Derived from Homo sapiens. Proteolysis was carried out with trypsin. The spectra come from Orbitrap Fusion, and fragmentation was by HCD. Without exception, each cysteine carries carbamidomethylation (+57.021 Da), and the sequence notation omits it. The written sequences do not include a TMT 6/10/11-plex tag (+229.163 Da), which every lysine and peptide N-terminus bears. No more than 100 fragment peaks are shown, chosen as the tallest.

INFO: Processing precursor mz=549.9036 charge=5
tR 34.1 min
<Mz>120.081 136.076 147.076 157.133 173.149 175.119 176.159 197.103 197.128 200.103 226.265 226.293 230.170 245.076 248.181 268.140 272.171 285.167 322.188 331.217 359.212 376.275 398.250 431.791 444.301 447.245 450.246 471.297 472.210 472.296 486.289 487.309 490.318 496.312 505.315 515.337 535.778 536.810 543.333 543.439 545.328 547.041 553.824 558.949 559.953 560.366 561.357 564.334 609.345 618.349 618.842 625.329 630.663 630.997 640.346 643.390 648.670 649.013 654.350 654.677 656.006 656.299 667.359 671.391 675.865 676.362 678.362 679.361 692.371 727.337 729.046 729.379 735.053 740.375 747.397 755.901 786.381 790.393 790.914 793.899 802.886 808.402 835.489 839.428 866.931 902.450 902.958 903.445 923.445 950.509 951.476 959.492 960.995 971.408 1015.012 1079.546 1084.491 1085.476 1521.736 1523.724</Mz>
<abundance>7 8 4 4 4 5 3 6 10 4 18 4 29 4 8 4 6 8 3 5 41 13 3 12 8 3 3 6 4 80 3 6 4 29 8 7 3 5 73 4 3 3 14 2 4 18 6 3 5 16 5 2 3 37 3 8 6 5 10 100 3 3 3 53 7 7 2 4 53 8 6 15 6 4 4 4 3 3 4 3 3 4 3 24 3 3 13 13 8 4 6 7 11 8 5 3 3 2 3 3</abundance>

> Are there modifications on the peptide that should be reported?
No.

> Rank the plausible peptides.
#1 ELAQIAGRPTEDEDEKEK [0.99]

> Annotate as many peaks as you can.
internal-AQ at 200.103, whole tag at 230.170, internal-ED at 245.076, internal-AGR at 285.167, b1 at 359.212, y1 at 376.275, internal-IAGR at 398.250, y3^2 at 431.791, a2 at 444.301, b2 at 472.296, y2-H2O at 487.309, y4^2 at 496.312, y2 at 505.315, a3 at 515.337, b3 at 543.333, y5^2 at 553.824, y10^3 at 559.953, y6-H2O^2 at 609.345, y6^2 at 618.349, y12^3 at 630.997, y13^3 at 654.677, b4 at 671.391, y7^2 at 675.865, y7^2+i at 676.362, y14^3 at 692.371, y15^3 at 735.053, y8^2 at 740.375, b12-NH3^2 at 747.397, b12^2 at 755.901, y9^2 at 790.914, y10^2 at 839.428

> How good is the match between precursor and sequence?
Calc. m/z 549.9033, error +0.6 ppm.